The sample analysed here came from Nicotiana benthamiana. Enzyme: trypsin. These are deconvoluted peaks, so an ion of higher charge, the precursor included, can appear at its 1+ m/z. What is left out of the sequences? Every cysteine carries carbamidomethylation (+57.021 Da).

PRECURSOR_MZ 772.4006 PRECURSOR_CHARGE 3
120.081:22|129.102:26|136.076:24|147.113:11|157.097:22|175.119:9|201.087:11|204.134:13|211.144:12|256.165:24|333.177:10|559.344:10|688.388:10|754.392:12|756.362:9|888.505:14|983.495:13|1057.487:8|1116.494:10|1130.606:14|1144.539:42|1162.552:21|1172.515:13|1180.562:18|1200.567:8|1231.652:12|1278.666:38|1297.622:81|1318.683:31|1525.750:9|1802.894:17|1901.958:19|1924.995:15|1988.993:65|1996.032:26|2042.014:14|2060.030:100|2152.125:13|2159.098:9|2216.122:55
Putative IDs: {"VGVASVM[Oxidation]SHISTGGGASLELLEGK": "very high, 99%"}
Elemental formula: C98H167N27O35S | Theoretical neutral mass: 2314.1839 Da | Mass error: -1.7 ppm | Cleavages seen: 15 of 23 | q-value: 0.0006 | Residues whose order the peaks leave open: M7-I10, G13-A16, S17-L18
Fragment annotation: {"a2": 129.102, "y1": 147.113, "b2": 157.097, "y2": 204.134, "b3": 256.165, "y3": 333.177, "y5": 559.344, "y6": 688.388, "y8": 888.505, "y12": 1130.606, "y13": 1231.652, "y14": 1318.683, "y18": 1802.894, "y19": 1901.958, "y20-CH4SO": 1924.995, "y20": 1988.993, "y21-CH4SO": 1996.032, "y21-H2O": 2042.014, "y21": 2060.030, "y23-CH4SO": 2152.125, "y22": 2159.098, "y23": 2216.122}